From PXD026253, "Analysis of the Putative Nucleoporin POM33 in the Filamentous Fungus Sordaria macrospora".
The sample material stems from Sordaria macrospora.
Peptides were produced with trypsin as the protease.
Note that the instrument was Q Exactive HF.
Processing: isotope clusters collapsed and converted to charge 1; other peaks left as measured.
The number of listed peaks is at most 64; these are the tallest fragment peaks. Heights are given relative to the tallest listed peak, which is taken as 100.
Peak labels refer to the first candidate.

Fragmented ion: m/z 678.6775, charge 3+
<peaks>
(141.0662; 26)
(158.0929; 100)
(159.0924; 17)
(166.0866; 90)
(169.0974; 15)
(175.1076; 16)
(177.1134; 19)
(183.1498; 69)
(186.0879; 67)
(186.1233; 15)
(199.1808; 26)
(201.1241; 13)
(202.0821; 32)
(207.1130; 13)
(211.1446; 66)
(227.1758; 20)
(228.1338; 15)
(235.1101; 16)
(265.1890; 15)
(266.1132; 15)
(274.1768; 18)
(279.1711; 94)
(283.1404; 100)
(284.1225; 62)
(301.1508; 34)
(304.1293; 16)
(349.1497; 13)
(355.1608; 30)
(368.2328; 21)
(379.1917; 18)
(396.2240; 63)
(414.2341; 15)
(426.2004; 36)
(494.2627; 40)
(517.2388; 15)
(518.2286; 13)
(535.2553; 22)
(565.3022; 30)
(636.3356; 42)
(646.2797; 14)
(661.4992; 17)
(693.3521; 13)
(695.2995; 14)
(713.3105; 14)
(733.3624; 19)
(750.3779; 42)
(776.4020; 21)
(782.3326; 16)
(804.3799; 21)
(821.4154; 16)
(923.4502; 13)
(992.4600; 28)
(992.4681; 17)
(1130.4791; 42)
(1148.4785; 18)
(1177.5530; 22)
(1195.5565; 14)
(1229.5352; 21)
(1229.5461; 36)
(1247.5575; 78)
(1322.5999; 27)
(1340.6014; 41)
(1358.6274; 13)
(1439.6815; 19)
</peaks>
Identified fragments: 166.0866 (y1 +F); 279.1711 (y2 +L); 186.0879 (b2 +NA); 283.1404 (b3 +P); 396.2240 (b4 +L); 750.3779 (b8); 821.4154 (b9 +A); 1195.5565 (b13); 266.1132 (b3-NH3); 1177.5530 (b13-H2O); 158.0929 (a2); 284.1225 (internal-PAD); 301.1508 (internal-SNV); 349.1497 (internal-FSN); 355.1608 (internal-PADA); 414.2341 (internal-SNVL); 426.2004 (internal-PADAA); 494.2627 (internal-PLPAD); 565.3022 (internal-PLPADA)
ID: NAPLPADAAGTESFSNVLLF
ID confidence: very likely
Next best: none
Mods: none; Error: +0.0 ppm; Explained intensity: 45%; Cleavages seen: 8 of 19; Taxon: Sordaria macrospora; Cleavage: one end was not made by the enzyme; Residues the ladder does not order: N1-A2, P5-A8, G10-S13, F14-L18